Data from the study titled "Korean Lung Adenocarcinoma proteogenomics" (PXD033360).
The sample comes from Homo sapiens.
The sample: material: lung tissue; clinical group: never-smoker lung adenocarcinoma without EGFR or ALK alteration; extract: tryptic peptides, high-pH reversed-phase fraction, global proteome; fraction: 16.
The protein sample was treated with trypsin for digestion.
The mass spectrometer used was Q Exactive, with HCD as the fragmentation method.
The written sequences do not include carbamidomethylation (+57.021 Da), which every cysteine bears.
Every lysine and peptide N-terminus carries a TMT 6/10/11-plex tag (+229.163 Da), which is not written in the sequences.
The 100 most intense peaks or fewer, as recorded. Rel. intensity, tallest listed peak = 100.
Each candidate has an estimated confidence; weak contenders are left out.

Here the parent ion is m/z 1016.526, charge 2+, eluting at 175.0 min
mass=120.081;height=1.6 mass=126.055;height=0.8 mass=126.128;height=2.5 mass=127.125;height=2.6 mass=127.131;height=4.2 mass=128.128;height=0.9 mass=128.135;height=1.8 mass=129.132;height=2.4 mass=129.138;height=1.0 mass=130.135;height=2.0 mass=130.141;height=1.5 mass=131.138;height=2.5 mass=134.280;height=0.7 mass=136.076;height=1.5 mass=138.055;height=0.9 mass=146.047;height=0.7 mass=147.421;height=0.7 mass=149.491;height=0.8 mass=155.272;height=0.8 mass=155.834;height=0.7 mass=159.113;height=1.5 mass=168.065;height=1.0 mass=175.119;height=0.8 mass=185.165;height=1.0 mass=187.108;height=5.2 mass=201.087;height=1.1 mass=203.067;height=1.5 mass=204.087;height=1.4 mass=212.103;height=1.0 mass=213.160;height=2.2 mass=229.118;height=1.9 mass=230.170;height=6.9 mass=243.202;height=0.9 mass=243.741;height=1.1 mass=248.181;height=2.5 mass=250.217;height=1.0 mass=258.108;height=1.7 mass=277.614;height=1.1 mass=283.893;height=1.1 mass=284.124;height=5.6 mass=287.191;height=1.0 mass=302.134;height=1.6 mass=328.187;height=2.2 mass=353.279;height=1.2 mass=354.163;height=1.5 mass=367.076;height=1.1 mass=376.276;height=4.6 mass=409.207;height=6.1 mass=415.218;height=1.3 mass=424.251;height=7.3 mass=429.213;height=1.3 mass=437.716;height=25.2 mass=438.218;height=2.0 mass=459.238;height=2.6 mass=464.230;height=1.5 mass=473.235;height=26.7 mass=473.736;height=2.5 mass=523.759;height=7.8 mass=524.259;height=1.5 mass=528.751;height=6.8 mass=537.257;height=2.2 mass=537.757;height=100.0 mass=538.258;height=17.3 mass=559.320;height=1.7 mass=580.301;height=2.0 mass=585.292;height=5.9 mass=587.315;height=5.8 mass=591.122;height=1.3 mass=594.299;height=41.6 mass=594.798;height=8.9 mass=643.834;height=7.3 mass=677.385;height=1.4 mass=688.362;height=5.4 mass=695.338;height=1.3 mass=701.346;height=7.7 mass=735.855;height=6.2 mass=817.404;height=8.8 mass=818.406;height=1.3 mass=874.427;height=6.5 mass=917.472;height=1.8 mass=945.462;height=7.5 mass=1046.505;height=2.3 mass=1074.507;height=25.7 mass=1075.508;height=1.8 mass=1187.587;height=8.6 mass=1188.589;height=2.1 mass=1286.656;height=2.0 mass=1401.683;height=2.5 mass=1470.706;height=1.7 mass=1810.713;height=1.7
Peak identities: [(126.128, "tag reporter"), (127.125, "tag reporter"), (127.131, "tag reporter"), (128.128, "tag reporter"), (128.135, "tag reporter"), (129.132, "tag reporter"), (129.138, "tag reporter"), (130.135, "tag reporter"), (130.141, "tag reporter"), (131.138, "tag reporter"), (136.076, "Imm-Y"), (159.113, "int(SV-CO)"), (185.165, "int(LV-CO)"), (187.108, "int(SV)"), (201.087, "int(AE)"), (203.067, "int(DS)"), (213.160, "int(LV)"), (229.118, "int(LD)"), (230.170, "tag ion"), (258.108, "int(EGA)"), (284.124, "int(VDS-H2O)"), (287.191, "b1"), (302.134, "int(VDS)"), (328.187, "int(LVD)"), (415.218, "int(LVDS)"), (424.251, "b2"), (528.751, "b8-H2O²⁺"), (537.757, "b8²⁺"), (538.258, "b8²⁺ 13C"), (559.320, "a3"), (585.292, "b9-H2O²⁺"), (587.315, "b3"), (594.299, "b9²⁺"), (594.798, "b9²⁺ 13C"), (643.834, "b10²⁺"), (688.362, "b4"), (701.346, "b11²⁺"), (735.855, "b12-H2O²⁺"), (817.404, "b5"), (818.406, "b5 13C"), (874.427, "b6"), (917.472, "a7"), (945.462, "b7"), (1046.505, "a8"), (1074.507, "b8"), (1075.508, "b8 13C"), (1187.587, "b9"), (1188.589, "b9 13C"), (1286.656, "b10"), (1401.683, "b11"), (1470.706, "b12-H2O")]
Candidate: GHYTEGAELVDSVLDVV
Assignment confidence: 99%
Monoisotopic mass: 2031.0363 Da
Share of listed intensity explained: 75%
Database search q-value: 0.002
Precursor neutral mass: 2031.037 Da
Termini: one end was not made by the enzyme
Order not fixed by the main ion series: S12-V17